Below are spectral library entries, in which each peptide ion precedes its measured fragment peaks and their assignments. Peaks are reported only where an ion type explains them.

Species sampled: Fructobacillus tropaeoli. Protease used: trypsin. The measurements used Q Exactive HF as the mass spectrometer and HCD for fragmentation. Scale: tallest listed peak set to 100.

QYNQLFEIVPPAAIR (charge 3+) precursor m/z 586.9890
70.066: 27.71 (imm. P); 72.081: 58.98 (imm. V); 84.045: 8.12 (imm. E-H2O); 86.097: 100.00 (imm. L/I); 101.071: 6.23 (a1)
102.055: 8.86 (imm. E); 120.081: 23.74 (imm. F); 136.076: 9.20 (imm. Y); 157.133: 5.44 (internal AI-CO); 175.119: 7.28 (y1)
185.129: 3.21 (internal AI); 185.165: 2.56 (internal IV-CO); 197.128: 3.29 (internal VP); 213.160: 2.35 (internal IV); 215.140: 2.92 (internal EI-CO)
243.109: 1.95 (internal NQ); 243.135: 1.57 (internal EI); 264.168: 1.97 (y5++); 277.121: 4.19 (internal FE); 312.694: 6.25 (y6++)
337.187: 1.98 (internal PPAA); 389.147: 1.63 (b3-NH3); 406.172: 1.71 (b3); 430.278: 1.81 (y4); 517.208: 2.64 (b4-NH3)
527.330: 11.66 (y5); 534.236: 2.25 (b4); 607.357: 2.30 (y6-NH3); 624.382: 33.13 (y6); 630.294: 2.70 (b5-NH3)
647.317: 2.82 (b5); 723.455: 1.89 (y7)
Confidence: 0.99

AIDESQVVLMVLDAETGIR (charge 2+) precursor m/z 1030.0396
72.081: 54.10 (imm. V); 86.097: 100.00 (imm. L/I); 101.071: 19.04 (imm. Q); 157.133: 49.34 (a2); 175.119: 32.84 (y1)
185.128: 22.75 (b2); 300.156: 53.66 (b3); 314.097: 14.84 (internal DES-H2O); 315.166: 17.10 (internal SQV); 316.115: 17.97 (internal DAE)
332.107: 21.53 (internal DES); 345.225: 15.97 (y3); 429.195: 22.78 (b4); 446.271: 36.23 (y4); 460.165: 22.84 (internal DESQ)
646.348: 39.58 (y6); 761.382: 21.90 (y7); 874.453: 17.38 (y8)
Confidence: 0.99

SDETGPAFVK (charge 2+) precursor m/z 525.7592
60.045: 47.19 (a1); 70.066: 43.31 (imm. P); 72.081: 75.73 (imm. V); 74.061: 18.74 (imm. T); 84.045: 36.47 (imm. E-H2O)
84.081: 51.95 (imm. K-NH3); 88.040: 9.06 (imm. D); 102.055: 45.63 (imm. E); 120.081: 13.75 (imm. F); 129.103: 51.95 (y1-H2O)
130.086: 31.49 (y1-NH3); 147.113: 71.04 (y1); 155.081: 8.08 (internal GP); 169.097: 10.14 (internal PA); 175.071: 69.24 (a2)
185.054: 10.77 (b2-H2O); 203.066: 100.00 (b2); 213.087: 12.02 (internal ET-H2O); 217.083: 9.63 (internal DE-CO); 226.118: 19.20 (internal GPA)
228.169: 8.53 (y2-H2O); 231.098: 9.88 (internal ET); 245.076: 13.85 (internal DE); 246.181: 26.51 (y2); 332.109: 24.29 (b3)
346.122: 9.62 (internal DET); 373.187: 9.47 (internal GPAF); 393.249: 27.08 (y3); 415.230: 9.43 (internal PAFV); 464.285: 8.21 (y4)
561.338: 31.69 (y5); 618.360: 53.08 (y6); 719.409: 25.12 (y7)
Confidence: 0.99

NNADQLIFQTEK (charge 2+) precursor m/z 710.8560
84.081: 17.14 (imm. K-NH3); 86.097: 44.02 (imm. L/I); 87.056: 51.51 (a1); 88.040: 23.18 (imm. D); 101.071: 13.78 (imm. Q)
120.081: 11.01 (imm. F); 129.102: 22.09 (y1-H2O); 130.086: 11.16 (y1-NH3); 147.113: 29.91 (y1); 186.087: 12.94 (internal NA)
187.071: 8.39 (internal AD); 201.097: 8.48 (a2); 212.067: 47.73 (b2-NH3); 229.093: 100.00 (b2); 244.094: 6.70 (internal DQ)
258.144: 7.50 (y2-H2O); 283.103: 28.05 (b3-NH3); 300.131: 28.27 (b3); 315.129: 6.23 (internal ADQ); 357.180: 8.76 (internal DQL)
377.205: 28.52 (y3); 398.128: 16.37 (b4-NH3); 415.157: 13.50 (b4); 428.216: 8.07 (internal ADQL); 487.250: 7.77 (y4-H2O)
488.234: 8.28 (y4-NH3); 505.259: 12.44 (y4); 652.332: 46.34 (y5); 765.416: 18.51 (y6)
Confidence: 0.99